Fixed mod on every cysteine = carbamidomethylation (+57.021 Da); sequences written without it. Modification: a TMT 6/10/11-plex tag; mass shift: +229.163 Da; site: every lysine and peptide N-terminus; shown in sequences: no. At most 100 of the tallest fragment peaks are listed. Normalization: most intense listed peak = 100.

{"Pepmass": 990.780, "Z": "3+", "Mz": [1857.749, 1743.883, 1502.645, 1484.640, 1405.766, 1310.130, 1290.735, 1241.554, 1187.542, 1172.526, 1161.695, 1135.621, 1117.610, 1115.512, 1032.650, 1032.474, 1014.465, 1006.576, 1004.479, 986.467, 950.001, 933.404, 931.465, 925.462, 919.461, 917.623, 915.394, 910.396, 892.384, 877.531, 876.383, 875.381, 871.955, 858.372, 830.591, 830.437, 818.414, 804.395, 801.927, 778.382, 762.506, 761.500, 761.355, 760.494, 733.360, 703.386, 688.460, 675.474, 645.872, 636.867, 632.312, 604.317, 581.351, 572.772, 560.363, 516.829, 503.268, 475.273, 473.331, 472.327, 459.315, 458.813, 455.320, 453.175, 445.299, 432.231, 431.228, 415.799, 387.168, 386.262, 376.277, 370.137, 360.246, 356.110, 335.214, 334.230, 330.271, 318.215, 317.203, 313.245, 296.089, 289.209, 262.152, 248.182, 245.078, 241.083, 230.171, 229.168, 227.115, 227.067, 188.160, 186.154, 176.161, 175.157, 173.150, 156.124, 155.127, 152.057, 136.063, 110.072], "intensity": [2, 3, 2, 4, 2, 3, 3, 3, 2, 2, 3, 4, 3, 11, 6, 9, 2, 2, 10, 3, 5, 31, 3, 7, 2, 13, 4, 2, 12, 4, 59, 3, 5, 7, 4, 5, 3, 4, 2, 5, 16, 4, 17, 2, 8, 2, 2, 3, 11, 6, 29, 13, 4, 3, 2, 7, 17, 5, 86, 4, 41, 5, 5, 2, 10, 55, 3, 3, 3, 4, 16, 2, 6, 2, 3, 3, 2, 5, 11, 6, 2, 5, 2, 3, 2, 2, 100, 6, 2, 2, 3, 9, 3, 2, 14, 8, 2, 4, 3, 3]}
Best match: SDAEEDGVT(ph)GS(ph)QDEEDSKPK
Certainty: 0.99
Modifications: phosphorylation on T9 and phosphorylation on S11 | Formula: C107[13C]12H193N26[15N]3O54P2 | Monoisotopic mass: 2969.3037 Da | Backbone bonds with an ion: 16 of 19 | Protein: Calnexin (Canx, P35564) | Taxon: Mus musculus | Precursor neutral mass: 2969.318 Da
Assignments: whole tag at 230.171; y2 at 473.331; b6 at 876.383; b2 at 432.231; y4++ at 459.315; b7 at 933.404; b4 at 632.312; b3 at 503.268; b5 at 761.355; y1 at 376.277; y4 at 917.623; a4 at 604.317; y7++ at 645.872; b1 at 317.203; b9-H3PO4 at 1115.512; a8 at 1004.479; internal SK at 445.299; b8 at 1032.474; a5 at 733.360; b6-H2O at 858.372; y5++ at 516.829; y5 at 1032.650; y7-H2O++ at 636.867; a1 at 289.209; y11-H3PO4++ at 830.437; a3 at 475.273; y2-H2O at 455.320; y6++ at 581.351; b7-H2O at 915.394; y3 at 830.591; y3++ at 415.799; y6 at 1161.695; y7 at 1290.735; internal ED-H2O at 227.067; b10-H3PO4 at 1172.526; y8 at 1405.766; internal ED at 245.078; b8-H2O at 1014.465; y10-H3PO4++ at 801.927; y8++ at 703.386

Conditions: organism=Mus musculus. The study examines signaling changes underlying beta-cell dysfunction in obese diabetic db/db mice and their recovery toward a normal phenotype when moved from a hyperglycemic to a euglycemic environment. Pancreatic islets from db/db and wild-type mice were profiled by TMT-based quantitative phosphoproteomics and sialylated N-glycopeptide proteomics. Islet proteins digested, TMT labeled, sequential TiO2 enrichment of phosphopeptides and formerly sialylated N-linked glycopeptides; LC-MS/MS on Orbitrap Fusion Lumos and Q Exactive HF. Experimental condition: strain: C57BL/6J; material: pancreatic islets.